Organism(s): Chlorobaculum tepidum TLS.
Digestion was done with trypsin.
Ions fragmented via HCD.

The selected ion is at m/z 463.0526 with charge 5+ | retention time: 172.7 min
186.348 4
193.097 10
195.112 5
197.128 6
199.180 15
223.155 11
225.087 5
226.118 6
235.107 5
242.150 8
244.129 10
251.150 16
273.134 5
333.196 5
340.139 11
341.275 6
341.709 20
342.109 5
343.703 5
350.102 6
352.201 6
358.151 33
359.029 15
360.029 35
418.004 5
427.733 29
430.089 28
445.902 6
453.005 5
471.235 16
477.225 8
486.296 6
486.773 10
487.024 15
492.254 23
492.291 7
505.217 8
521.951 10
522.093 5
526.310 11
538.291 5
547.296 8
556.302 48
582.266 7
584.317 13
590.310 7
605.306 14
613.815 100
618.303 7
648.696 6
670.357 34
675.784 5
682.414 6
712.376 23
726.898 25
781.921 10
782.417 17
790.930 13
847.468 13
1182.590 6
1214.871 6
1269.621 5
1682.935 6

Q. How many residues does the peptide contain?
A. Peptide length = 19 residues.

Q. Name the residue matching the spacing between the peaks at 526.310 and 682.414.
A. A residue mass of 156.101, that of arginine (R), matches the observed gap of 156.104.

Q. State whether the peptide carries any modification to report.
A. No, there is none to report.

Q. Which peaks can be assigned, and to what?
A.
mz,ion
526.31,y4
682.41,y5
341.71,y5++
427.73,y7++
492.25,y8++
556.30,y9++
613.82,y10++
670.36,y11++
726.90,y12++
790.93,y13++
847.47,y14++
648.70,y16+++
505.22,b4
618.30,b5
486.77,b8++
333.20,y5-NH3++
547.30,y9-H2O++
605.31,y10-NH3++
781.92,y13-H2O++
782.42,y13-NH3++
477.23,a4
590.31,a5
223.16,internal HI-CO
242.15,internal IQ
244.13,internal DK
251.15,internal HI
358.15,internal GYH
471.24,internal GYHI
492.29,internal HIIQ

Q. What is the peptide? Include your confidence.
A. FGYHIIQLIDKEGDRIHTR (almost certain)

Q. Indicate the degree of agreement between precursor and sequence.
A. Using the theoretical m/z of 463.0519, one obtains an error of +1.4 ppm.

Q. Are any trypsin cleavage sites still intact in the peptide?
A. 2, after K11 and R15.